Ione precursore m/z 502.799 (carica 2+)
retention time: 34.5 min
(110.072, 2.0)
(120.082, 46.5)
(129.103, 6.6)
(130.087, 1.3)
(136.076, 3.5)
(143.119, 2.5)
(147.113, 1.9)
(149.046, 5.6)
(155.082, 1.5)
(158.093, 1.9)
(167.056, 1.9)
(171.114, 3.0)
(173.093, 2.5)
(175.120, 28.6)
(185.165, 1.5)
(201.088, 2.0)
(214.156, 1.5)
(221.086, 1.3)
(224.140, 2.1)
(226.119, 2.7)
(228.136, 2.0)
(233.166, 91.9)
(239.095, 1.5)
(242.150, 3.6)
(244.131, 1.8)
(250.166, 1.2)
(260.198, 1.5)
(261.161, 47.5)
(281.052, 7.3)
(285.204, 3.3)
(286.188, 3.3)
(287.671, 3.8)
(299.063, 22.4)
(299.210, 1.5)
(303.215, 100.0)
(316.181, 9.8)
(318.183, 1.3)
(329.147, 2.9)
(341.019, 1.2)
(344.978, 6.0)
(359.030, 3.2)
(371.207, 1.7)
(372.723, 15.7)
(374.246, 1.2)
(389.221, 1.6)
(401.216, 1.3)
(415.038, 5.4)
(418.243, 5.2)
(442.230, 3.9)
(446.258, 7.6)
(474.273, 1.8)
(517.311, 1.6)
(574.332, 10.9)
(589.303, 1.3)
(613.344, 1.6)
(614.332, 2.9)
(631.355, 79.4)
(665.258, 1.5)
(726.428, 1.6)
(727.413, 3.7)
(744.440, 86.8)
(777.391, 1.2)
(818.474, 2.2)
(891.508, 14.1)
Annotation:
175.12  y1
303.22  y2
418.24  y3
517.31  y4
574.33  y5
287.67  y5^2
631.36  y6
316.18  y6^2
744.44  y7
372.72  y7^2
891.51  y8
446.26  y8^2
261.16  b2
374.25  b3
158.09  y1-NH3
285.20  y2-H2O
286.19  y2-NH3
401.22  y3-NH3
613.34  y6-H2O
614.33  y6-NH3
726.43  y7-H2O
727.41  y7-NH3
233.17  a2
143.12  int. LG-CO
171.11  int. LG
228.14  int. LGG
244.13  int. DK
318.18  int. FLG
329.15  int. GGVD
120.08  imm(F)
Suggested sequence: IFLGGVDKR - 0.99
Modified residues: none; Calculated mass: 1003.5815 Da; Backbone bonds with an ion: 8 of 8; Protein's organism: Homo sapiens; Precursor neutral mass: 1003.583 Da; Residues the ladder does not order: none

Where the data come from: Organism(s): Homo sapiens. Fragmented using HCD.